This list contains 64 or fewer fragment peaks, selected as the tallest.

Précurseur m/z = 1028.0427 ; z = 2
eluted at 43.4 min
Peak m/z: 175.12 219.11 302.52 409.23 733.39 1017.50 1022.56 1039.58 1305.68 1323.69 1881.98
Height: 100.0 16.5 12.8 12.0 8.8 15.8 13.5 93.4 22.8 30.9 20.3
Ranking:
#1 FAITQTAPADYPTIRPHR | 90%
Molecular formula: C93H143N27O26
Theoretical neutral mass: 2054.0698 Da
Cleavages seen: 5 of 17
Measured neutral mass: 2054.071 Da
Order not fixed by the main ion series: F1-A2, I3-A7, P8-D10, Y11-R15, P16-H17
Identified fragments:
y1 +R: 175.12
y3 +PH: 409.23
y8: 1039.58
b2 +FA: 219.11
b7: 733.39

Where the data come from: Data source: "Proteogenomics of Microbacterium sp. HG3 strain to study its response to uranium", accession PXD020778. This one is from Microbacterium sp. Experimental condition: strain: HG3. The peptides result from digestion with trypsin. Which instrument? Q Exactive HF.